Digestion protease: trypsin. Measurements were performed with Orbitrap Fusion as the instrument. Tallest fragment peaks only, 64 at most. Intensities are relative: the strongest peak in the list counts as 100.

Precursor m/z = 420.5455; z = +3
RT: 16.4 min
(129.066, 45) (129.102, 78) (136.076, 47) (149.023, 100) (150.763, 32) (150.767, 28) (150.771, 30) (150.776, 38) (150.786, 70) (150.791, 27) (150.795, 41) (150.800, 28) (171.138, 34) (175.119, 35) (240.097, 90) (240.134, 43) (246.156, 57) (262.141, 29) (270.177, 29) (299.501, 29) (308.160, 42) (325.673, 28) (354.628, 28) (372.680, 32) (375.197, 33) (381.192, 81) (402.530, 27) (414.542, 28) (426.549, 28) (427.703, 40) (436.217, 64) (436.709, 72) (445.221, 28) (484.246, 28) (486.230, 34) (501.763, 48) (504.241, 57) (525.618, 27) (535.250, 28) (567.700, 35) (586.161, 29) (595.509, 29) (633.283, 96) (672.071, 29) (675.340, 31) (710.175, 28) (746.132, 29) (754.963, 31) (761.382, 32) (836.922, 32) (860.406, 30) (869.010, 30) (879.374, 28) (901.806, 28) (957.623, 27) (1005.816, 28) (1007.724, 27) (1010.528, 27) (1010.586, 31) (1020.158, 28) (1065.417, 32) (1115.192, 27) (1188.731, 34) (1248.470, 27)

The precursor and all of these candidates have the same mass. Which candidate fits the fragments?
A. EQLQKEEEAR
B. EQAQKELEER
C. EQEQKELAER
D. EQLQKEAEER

Best fit: A
The b and y ion matches total 9 for A, 3 for B, 3 for C and 7 for D.

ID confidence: 0.99
Fragment assignments:
175.119  y1+
246.156  y2+
375.197  y3+
504.241  y4+
633.283  y5+
761.382  y6+
381.192  y6++
445.221  y7++
501.763  y8++
486.230  y4-H2O+
372.680  y6-NH3++
436.217  y7-H2O++
436.709  y7-NH3++
240.097  b2-H2O+
414.542  precursor-H2O+++